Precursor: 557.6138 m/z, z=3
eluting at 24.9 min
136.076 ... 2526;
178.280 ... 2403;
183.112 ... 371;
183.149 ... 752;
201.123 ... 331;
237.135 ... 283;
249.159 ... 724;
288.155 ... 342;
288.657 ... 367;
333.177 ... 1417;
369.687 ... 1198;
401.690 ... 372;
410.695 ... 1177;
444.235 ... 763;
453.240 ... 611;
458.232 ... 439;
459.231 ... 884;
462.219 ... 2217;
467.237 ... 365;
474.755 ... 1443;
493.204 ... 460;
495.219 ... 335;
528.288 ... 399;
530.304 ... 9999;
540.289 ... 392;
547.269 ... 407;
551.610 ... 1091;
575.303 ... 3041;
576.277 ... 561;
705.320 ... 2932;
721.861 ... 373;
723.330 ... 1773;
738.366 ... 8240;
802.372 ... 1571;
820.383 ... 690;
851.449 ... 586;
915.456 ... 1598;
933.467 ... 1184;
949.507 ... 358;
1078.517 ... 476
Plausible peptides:
  EVVHEEPIYIEGEK	0.99
Calculated monoisotopic mass: 1669.8199 Da
Explained intensity: 67%
Backbone bonds with an ion: 7 of 13
From protein: DNA gyrase subunit B (gyrB, P05652)
Taxon: Bacillus subtilis
Residues the ladder does not order: E1-V2, V3-E6, G12-K14
Assigned peaks: {"imm Y": 136.076, "a2": 201.123, "internal VH": 237.135, "y5^2": 288.155, "y3": 333.177, "y6^2": 369.687, "b7-H2O^2": 401.690, "b7^2": 410.695, "b8-H2O^2": 458.232, "y4": 462.219, "b8^2": 467.237, "y8^2": 474.755, "internal HEEP": 493.204, "internal VHEE": 495.219, "precursor-H2O^3": 551.610, "y5": 575.303, "b5-H2O": 576.277, "b6-H2O": 705.320, "y12^2": 721.861, "b6": 723.330, "y6": 738.366, "b7-H2O": 802.372, "b7": 820.383, "y7": 851.449, "b8-H2O": 915.456, "b8": 933.467, "b9-H2O": 1078.517}

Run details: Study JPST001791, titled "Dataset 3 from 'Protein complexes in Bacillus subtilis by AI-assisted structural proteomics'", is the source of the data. The sample analysed here came from Bacillus subtilis subsp. subtilis str. 168. In-cell crosslinking mass spectrometry with the cleavable crosslinker DSSO was used to map protein-protein interactions in Bacillus subtilis. For this dataset the soluble proteome of crosslinked cells was separated by protein size exclusion chromatography into pools, each digested, with crosslinked peptides enriched and fractionated by cation exchange and peptide size exclusion chromatography before LC-MS; results were used to validate AlphaFold-Multimer models. Proteins were subjected to digestion with trypsin. Data acquired on Orbitrap Fusion Lumos.